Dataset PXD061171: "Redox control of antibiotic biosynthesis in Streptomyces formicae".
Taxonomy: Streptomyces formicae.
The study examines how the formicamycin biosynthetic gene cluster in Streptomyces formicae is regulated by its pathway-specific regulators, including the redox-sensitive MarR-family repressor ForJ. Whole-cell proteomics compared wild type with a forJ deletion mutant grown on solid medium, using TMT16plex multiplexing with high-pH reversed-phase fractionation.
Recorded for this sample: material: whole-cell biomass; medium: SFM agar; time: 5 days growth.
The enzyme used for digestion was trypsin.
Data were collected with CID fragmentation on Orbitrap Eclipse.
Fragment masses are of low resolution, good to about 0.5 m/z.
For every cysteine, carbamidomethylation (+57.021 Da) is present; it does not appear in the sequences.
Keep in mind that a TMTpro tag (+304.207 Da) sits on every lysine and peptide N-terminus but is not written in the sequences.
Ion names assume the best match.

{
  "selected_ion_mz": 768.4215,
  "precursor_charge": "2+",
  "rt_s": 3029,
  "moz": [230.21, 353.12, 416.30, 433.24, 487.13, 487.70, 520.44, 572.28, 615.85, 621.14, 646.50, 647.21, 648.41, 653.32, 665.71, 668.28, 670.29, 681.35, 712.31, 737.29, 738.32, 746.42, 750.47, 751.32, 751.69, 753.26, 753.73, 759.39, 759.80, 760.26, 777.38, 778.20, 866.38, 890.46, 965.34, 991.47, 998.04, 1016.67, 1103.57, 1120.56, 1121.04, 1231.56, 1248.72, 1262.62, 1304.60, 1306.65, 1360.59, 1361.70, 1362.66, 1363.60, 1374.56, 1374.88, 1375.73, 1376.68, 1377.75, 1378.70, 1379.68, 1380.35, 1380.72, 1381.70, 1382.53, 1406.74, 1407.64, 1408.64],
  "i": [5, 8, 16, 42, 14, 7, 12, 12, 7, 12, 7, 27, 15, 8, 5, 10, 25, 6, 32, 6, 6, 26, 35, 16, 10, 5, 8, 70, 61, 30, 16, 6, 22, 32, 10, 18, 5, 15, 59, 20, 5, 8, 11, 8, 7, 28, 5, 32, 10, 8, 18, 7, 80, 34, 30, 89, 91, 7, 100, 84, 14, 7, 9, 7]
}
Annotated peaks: 416.30 [y3] | 433.24 [b1] | 520.44 [b2] | 646.50 [y5] | 759.80 [precursor-H2O++] | 777.38 [b4] | 778.20 [b4 13C] | 890.46 [b5] | 991.47 [b6] | 1016.67 [y8] | 1103.57 [y9] | 1120.56 [b7] | 1231.56 [b8-NH3] | 1248.72 [b8] | 1361.70 [b9] | 1362.66 [b9 13C]
Call: QSQELTEQLR 99%
Mods: only the fixed ones
Elemental formula: C58[13C]7H111N17[15N]2O23
Intensity explained: 25%
Order taken from the database: Q3-E4